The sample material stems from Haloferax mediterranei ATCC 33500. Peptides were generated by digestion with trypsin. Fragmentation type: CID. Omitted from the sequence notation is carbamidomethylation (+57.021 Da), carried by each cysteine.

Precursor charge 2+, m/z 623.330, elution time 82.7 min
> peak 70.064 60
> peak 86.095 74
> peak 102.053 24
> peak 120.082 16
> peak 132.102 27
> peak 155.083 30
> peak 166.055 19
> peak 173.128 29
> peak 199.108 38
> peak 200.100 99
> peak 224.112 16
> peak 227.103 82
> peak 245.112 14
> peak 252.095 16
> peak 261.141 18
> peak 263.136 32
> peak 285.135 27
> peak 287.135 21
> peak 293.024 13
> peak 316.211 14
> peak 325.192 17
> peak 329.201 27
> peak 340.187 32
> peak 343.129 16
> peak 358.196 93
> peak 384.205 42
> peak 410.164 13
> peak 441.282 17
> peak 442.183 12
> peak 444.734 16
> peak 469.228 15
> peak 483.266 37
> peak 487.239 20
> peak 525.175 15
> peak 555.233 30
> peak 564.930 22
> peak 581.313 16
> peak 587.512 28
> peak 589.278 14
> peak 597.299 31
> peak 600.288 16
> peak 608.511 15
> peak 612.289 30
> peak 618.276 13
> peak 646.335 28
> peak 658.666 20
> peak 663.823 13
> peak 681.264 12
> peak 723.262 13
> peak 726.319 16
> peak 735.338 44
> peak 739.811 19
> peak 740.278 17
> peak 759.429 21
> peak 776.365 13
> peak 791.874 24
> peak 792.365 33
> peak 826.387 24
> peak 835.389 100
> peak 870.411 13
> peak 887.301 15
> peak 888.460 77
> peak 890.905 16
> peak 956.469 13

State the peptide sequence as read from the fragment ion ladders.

The precursor's neutral mass is 1244.645 Da, given m/z 623.330 and charge 2+.

Take water plus a proton (19.018) as the start and read the y series from the C-terminus:
y1 132.102: +113.084 = L/I
y2 261.141: +129.039 = E
y3 358.196: +97.055 = P
y4 487.239: +129.043 = E
Last y -> MH+ (whole peptide): 758.41 = an unresolved gap

From a start of one proton (1.007), the b ions read from the N-terminal end:
b? 384.205: +383.198 = an unresolved gap
b? 483.266: +99.061 = V
b? 646.335: +163.069 = Y
b? 759.429: +113.094 = L/I
b? 888.460: +129.031 = E
Mass difference, last b ion to MH+ minus H2O: 339.18 = an unresolved gap

Reading, N- to C-terminus: [383.198 Da]VYLEPEL (unresolved stretches are given as masses). I and L are not distinguished.

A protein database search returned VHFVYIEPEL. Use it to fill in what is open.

383.198 = VHF (calculated 383.196)
Total: 1244.644 Da calculated, 1244.645 Da from the precursor.

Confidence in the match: secure, 99%
Ions assigned:
- 70.064: P immonium
- 86.095: L/I immonium
- 120.082: F immonium
- 132.102: y1
- 261.141: y2
- 340.187: y3-H2O
- 358.196: y3
- 384.205: b3
- 444.734: b7++
- 469.228: y4-H2O
- 483.266: b4
- 487.239: y4
- 646.335: b5
- 759.429: b6
- 888.460: b7